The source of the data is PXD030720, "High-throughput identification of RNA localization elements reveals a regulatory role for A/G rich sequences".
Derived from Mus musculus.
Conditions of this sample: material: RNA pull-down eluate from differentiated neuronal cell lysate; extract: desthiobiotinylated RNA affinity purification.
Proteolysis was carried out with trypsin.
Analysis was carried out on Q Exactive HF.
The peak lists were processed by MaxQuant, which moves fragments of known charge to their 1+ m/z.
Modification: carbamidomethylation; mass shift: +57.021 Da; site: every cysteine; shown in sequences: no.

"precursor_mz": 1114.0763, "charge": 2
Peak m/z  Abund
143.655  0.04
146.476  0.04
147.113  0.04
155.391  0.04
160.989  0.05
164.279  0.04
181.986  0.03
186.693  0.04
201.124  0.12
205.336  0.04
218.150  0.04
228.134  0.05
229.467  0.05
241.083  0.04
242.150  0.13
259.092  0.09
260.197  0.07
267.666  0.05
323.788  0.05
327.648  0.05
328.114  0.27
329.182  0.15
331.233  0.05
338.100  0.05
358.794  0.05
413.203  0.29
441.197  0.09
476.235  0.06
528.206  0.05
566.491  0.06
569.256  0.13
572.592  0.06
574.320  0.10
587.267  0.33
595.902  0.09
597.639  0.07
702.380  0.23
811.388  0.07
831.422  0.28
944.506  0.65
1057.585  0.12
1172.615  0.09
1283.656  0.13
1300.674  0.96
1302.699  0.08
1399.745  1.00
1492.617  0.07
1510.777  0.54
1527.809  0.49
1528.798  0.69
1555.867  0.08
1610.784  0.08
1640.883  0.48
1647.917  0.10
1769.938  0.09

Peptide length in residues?
19 amino acid residues.

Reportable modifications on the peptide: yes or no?
No, none to report.

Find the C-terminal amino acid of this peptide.
Lysine (K)

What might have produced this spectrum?
1) EESLQIQVQDILEQNEALK, 0.99

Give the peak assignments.
147.113 is y1 | 201.124 is internal SL | 228.134 is internal QV | 241.083 is b2-H2O | 242.150 is internal LQ | 259.092 is b2 | 260.197 is y2 | 328.114 is b3-H2O | 329.182 is internal SLQ | 331.233 is y3 | 441.197 is b4-H2O | 569.256 is b5-H2O | 574.320 is y5 | 587.267 is b5 | 702.380 is y6 | 811.388 is b7-NH3 | 831.422 is y7 | 944.506 is y8 | 1057.585 is y9 | 1172.615 is y10 | 1283.656 is b11 | 1300.674 is y11 | 1399.745 is y12 | 1510.777 is y13-NH3 | 1527.809 is y13 | 1640.883 is y14

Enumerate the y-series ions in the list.
y1, y2, y3, y5, y6, y7, y8, y9, y10, y11, y12, y13 and y14.

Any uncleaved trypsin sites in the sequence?
There are none.

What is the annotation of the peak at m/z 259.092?
The annotation at m/z 259.092 is b2, which stands for the first 2 residues (EE), charge 1+.

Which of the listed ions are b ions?
b2, b5 and b11.